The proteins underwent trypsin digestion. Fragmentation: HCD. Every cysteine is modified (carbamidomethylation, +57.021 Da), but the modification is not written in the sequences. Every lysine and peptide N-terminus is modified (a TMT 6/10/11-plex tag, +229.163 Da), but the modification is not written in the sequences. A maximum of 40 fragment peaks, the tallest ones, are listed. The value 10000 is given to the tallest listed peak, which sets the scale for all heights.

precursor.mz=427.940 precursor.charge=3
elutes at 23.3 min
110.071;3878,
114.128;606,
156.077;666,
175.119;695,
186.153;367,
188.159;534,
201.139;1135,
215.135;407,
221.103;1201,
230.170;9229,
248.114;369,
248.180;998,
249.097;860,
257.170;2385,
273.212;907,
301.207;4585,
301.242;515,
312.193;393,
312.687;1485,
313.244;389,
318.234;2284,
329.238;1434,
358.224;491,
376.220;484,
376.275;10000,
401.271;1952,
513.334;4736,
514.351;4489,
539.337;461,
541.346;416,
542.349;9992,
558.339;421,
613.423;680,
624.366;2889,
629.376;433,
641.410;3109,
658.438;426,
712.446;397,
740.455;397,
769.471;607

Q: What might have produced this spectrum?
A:
  AQLVQHK - 95%

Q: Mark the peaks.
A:
376.275	y1
542.349	b3
230.170	cleaved tag
513.334	y2
301.207	b1
514.351	a3
110.071	imm H
624.366	y3-NH3
257.170	y2++
401.271	a2
312.687	y3-NH3++
273.212	a1
769.471	b5
740.455	y4

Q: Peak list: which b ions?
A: b1, b3 and b5.

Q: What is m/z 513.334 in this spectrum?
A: mz=513.334; ion=y2; description=the last 2 residues (HK), charge 1+

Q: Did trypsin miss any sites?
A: No site was missed.

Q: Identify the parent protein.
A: Dystonin (Dst, Q91ZU6, Mus musculus), residues 6564 to 6570.